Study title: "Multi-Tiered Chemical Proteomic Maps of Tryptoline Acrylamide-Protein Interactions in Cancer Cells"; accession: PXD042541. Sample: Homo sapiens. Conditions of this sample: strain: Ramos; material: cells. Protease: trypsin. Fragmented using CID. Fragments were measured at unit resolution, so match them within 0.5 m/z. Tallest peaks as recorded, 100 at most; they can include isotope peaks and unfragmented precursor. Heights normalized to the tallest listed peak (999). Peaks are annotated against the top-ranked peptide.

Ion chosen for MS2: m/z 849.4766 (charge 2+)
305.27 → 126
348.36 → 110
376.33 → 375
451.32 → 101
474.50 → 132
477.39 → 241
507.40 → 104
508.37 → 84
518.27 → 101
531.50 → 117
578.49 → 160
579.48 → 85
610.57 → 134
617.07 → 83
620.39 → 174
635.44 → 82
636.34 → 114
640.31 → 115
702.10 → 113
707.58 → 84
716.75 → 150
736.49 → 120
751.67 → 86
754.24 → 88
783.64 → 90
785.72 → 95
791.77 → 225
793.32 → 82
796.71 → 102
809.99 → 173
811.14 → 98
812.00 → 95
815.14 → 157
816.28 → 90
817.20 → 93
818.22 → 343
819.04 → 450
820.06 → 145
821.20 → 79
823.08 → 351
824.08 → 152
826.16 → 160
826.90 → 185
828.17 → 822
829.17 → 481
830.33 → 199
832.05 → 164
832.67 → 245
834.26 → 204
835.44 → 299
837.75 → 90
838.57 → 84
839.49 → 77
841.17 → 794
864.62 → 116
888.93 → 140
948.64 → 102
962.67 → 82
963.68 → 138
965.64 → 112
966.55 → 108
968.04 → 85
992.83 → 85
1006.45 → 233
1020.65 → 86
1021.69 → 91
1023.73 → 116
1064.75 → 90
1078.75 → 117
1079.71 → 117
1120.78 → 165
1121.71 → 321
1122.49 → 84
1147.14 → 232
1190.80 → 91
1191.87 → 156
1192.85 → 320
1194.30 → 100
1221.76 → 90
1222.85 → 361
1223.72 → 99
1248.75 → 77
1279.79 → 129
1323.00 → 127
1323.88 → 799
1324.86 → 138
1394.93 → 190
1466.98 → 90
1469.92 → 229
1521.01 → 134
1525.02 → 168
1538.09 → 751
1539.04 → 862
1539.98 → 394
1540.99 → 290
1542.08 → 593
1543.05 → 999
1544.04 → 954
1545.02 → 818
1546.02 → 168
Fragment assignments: y5 = 507.40; y6 = 620.39; y9 = 962.67; y11 = 1120.78; y12 = 1221.76; b1 = 376.33; b2 = 477.39; b3 = 578.49; b4 = 635.44; b5 = 736.49; b6 = 864.62; b7 = 965.64; b8 = 1078.75; b9 = 1191.87; a1 = 348.36
Plausible peptides:
* [+304.2071]-ATTGTQTLLSSGTR: very likely, 90%
Modified residues: a TMTpro tag on the N-terminus; Molecular formula: C64[13C]7H125N19[15N]2O26; Matched intensity: 10%; Bonds covered: 9 of 13; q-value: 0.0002; Protein: SURP and G-patch domain-containing protein 2 (SUGP2, Q8IX01); Taxon: Homo sapiens; Observed mass: 1696.939 Da